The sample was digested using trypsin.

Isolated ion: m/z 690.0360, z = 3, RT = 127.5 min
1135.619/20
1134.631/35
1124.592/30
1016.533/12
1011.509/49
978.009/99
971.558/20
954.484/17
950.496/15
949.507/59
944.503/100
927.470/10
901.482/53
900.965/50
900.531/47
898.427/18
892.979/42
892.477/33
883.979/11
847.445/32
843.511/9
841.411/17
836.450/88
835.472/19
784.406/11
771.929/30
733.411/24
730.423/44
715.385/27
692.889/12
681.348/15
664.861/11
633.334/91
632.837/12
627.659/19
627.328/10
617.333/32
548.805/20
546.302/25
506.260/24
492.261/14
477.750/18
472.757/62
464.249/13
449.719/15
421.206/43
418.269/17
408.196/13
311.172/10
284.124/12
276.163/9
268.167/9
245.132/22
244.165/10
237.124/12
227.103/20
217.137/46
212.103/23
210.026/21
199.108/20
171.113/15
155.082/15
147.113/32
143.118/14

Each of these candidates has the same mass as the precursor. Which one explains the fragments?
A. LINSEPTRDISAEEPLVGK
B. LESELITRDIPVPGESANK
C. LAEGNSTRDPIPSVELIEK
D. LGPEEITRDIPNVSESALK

D
Ion types: b and y; matched: 2 for A, 2 for B, 3 for C and 18 for D.

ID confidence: 0.99
Matched peaks: [(143.118, "a2"), (147.113, "y1"), (155.082, "int. GP"), (171.113, "b2"), (199.108, "int. PE-CO"), (212.103, "int. PN"), (227.103, "int. PE"), (268.167, "b3"), (284.124, "int. GPE"), (311.172, "int. PNV"), (418.269, "y4"), (464.249, "y9-NH3²⁺"), (472.757, "y9²⁺"), (506.260, "b9²⁺"), (633.334, "y17³⁺"), (664.861, "y12²⁺"), (715.385, "y13²⁺"), (733.411, "y7"), (771.929, "y14²⁺"), (836.450, "y15²⁺"), (847.445, "y8"), (900.965, "y16²⁺"), (927.470, "y9-NH3"), (944.503, "y9"), (949.507, "y17²⁺"), (978.009, "y18²⁺"), (1011.509, "b9"), (1124.592, "b10")]